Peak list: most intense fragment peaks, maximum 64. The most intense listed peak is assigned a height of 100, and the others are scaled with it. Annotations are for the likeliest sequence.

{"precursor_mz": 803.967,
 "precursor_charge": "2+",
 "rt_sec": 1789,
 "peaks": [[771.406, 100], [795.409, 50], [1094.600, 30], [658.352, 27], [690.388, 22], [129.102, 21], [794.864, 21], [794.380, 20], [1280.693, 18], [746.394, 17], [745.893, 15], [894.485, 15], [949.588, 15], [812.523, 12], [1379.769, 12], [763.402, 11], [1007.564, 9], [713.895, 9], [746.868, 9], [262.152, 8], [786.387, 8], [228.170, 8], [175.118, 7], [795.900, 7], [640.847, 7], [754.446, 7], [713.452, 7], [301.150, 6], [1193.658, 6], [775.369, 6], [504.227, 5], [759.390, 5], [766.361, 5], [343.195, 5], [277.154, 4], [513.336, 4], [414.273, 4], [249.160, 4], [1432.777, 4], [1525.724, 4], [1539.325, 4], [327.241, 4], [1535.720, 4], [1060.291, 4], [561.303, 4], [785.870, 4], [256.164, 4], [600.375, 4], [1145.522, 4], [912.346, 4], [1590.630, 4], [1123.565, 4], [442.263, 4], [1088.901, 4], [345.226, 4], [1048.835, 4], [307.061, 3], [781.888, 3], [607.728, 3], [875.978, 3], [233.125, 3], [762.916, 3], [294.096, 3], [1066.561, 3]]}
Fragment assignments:
- 175.118: y1
- 228.170: b2
- 327.241: b3
- 345.226: y3
- 414.273: b4
- 513.336: b5
- 561.303: y5
- 600.375: b6
- 640.847: y12^2
- 658.352: y6
- 690.388: y13^2
- 713.452: b7
- 754.446: y14^2
- 795.409: y7
- 812.523: b8
- 894.485: y8
- 949.588: b9
- 1007.564: y9
- 1094.600: y10
- 1193.658: y11
- 1280.693: y12
- 1379.769: y13
First choice: VKVSVSLVHPSEGIR - 99%
Molecular formula: C71H123N21O21
Calculated monoisotopic mass: 1605.9202 Da
Share of listed intensity explained: 43%

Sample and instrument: Sample conditions: run type: standard. Fragmentation mode: HCD. Source: synthetic peptides.